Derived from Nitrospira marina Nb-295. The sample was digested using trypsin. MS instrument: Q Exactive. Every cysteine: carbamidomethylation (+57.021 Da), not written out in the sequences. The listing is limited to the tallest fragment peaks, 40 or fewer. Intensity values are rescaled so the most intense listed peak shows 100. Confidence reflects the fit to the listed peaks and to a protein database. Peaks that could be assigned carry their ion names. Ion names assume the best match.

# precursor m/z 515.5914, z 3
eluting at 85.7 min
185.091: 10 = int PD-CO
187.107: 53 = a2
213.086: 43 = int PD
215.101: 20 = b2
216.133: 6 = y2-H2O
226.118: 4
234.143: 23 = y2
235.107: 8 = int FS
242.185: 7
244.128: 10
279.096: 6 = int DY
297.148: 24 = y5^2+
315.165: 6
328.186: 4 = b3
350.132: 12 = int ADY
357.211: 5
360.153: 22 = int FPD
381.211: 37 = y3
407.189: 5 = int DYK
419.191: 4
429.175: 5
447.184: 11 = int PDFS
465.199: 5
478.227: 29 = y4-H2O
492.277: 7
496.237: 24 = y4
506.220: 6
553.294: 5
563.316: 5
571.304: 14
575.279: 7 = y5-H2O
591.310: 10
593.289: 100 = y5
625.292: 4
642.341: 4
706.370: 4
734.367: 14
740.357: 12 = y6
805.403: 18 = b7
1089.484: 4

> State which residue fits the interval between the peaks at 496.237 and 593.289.
The separation is 97.052, consistent with proline (P) at residue mass 97.053.

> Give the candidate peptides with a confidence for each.
DVIADYKFPDFSK (0.99)

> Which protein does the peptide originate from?
Nitrate oxidoreductase, alpha subunit (nxrA, A0ABM8RCK9, Nitrospira defluvii), residues 402 to 414 (other genes whose proteins hold it: 1).

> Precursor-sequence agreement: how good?
From the calculated m/z, 515.5926, an error of -2.3 ppm follows.